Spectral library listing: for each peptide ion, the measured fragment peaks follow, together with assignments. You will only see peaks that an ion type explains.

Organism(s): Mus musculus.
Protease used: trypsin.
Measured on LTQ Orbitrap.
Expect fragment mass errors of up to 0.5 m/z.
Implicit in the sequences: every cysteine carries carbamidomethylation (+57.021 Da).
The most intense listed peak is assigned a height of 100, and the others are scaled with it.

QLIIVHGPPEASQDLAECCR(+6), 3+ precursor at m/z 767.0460
341.17 13 y2
355.40 14 b3
501.39 46 y3
529.59 13 y8++
630.32 85 y4
701.30 80 y5
702.45 18 y5 13C
724.49 85 y19+++
734.66 100 b14-H2O++
743.47 37 b14++ or b7-H2O
790.99 34 b15-H2O++
798.66 23 y14++
814.40 15 y6
826.63 57 b16-H2O++
835.76 27 b16++
867.30 22 y15++
929.46 33 y7
980.28 14 b18++
1029.99 51 y18++
1060.44 31 b19++
Chance of being right: 99%

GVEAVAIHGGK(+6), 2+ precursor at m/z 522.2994
157.21 7 b2
267.26 24 y3
285.95 7 b3
357.12 23 b4
404.42 78 y4
405.43 10 y4 13C
435.30 73 y9-H2O++
444.18 42 y9++
456.20 17 b5
513.45 96 precursor-H2O++
588.29 100 y6
640.25 16 b7
687.36 54 y7
688.35 7 y7 13C
758.27 45 y8
777.30 25 b8
887.52 30 y9
Chance of being right: 99%

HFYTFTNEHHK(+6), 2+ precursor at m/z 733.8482
257.14 5 a2
285.10 24 b2
430.15 18 b3-H2O
652.26 10 y5-H2O
657.87 26 b10++
665.32 35 y10++
724.88 100 precursor-H2O++
771.45 6 y6
918.41 8 y7
1019.50 18 y8
1022.35 8 b8-H2O
1040.34 9 b8
1159.34 6 b9-H2O
1177.39 17 b9
1178.42 5 b9 13C
1182.34 63 y9
1329.55 5 y10
Chance of being right: 99%

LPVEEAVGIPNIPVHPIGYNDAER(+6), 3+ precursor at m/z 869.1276
639.34 3 b6
687.54 18 y12++
738.35 9 b7
739.54 3 b7 13C
795.41 7 b8
796.51 3 b8 13C
849.67 100 y15++
890.43 2 b9-H2O
891.35 2 b9-H2O 13C
906.31 11 y16++
908.50 14 b9
909.60 5 b9 13C
934.52 40 y17++
984.28 17 y18++
1019.49 10 y19++
1040.44 14 y9
1041.56 3 y9 13C
1177.58 2 y10
1232.60 4 b12
1233.76 2 b12 13C
1373.76 8 y12
1374.76 3 y12 13C
Chance of being right: 99%